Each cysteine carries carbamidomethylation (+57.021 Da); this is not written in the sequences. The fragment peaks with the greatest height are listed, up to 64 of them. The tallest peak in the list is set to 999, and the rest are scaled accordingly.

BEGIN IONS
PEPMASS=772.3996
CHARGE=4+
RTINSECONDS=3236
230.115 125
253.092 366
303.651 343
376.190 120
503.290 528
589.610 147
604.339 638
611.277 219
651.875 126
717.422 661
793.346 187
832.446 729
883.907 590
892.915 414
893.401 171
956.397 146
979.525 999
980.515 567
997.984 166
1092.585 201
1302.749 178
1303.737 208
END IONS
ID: DHTGTVSEESKPSTQLSPLLFDLTSLQR
Estimated probability: 0.90
PTMs: none | Molecular formula: C133H216N36O48 | Precursor error: +4.1 ppm | Share of listed intensity explained: 78% | Bonds covered: 10 of 27 | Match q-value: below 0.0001 | Protein match: DNA topoisomerase (VL15_08110, A0A0J6A4Q2) | Order not fixed by the main ion series: D1-H2, T3-V6, S7-E9, S10-S17, P18-L19, S25-R28
Labelled peaks: 979.525 y8, 832.446 y7, 717.422 y6, 604.339 y5, 883.907 b17-H2O^2, 503.290 y4, 892.915 b17^2, 253.092 b2, 611.277 b6, 1092.585 y9, 1302.749 y11, 997.984 b19^2, 956.397 b9, 651.875 y11^2, 230.115 int(TQ)

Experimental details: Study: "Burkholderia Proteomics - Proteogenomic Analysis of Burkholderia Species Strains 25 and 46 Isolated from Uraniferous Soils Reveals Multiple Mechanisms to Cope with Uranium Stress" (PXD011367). The sample material stems from Burkholderia sp. H5.7(2011). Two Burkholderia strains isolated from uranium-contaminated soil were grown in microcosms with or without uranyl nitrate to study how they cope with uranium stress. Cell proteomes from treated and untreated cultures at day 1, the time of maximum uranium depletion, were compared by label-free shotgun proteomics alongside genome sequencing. Experimental condition: strain: SRS-46; genome: SAMN08567954; material: cells; treatment: untreated (no uranium); dose: 0 µM uranium; time: 1 day; medium: 4 M medium with 0.04% yeast extract. The peptides result from digestion with trypsin. MS instrument: Q Exactive.